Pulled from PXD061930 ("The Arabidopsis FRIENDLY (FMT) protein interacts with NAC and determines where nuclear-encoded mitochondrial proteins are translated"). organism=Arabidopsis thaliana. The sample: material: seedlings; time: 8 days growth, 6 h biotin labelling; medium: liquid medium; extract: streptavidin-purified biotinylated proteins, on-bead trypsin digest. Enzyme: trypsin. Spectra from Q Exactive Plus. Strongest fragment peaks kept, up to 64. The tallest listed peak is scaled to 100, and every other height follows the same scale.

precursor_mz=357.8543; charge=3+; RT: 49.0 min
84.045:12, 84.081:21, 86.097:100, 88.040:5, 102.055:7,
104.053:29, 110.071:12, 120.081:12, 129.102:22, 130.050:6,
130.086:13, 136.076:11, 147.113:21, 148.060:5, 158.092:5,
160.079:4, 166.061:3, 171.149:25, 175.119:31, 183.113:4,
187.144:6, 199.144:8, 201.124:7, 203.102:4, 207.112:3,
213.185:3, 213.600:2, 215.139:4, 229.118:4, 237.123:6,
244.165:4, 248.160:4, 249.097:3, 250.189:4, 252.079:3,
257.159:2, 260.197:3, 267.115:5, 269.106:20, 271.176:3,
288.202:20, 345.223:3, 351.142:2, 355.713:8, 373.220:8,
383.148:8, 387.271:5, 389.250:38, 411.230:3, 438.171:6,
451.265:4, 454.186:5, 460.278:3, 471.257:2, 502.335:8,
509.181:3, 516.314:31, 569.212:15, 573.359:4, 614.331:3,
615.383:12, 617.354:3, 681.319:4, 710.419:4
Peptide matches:
1. MHNADITLR as its M+1 isotope | 0.90
2. MTEHLEAIK | 0.05
Different peptides fit this precursor.
Modifications: none | Formula: C44H75N15O14S | Calculated monoisotopic mass: 1069.5339 Da | Observed mass: 1070.541 Da (M+1 peak)
Identified fragments (best match): Imm-L/I 86.097; Imm-D 88.040; Imm-M 104.053; Imm-H 110.071; y1-NH3 158.092; y1 175.119; int IT-CO 187.144; int DI-CO 201.124; int IT 215.139; int DI 229.118; b2 269.106; y2-NH3 271.176; y2 288.202; b3 383.148; y3 389.250; int HNAD 438.171; b4 454.186; y4 502.335; b5 569.212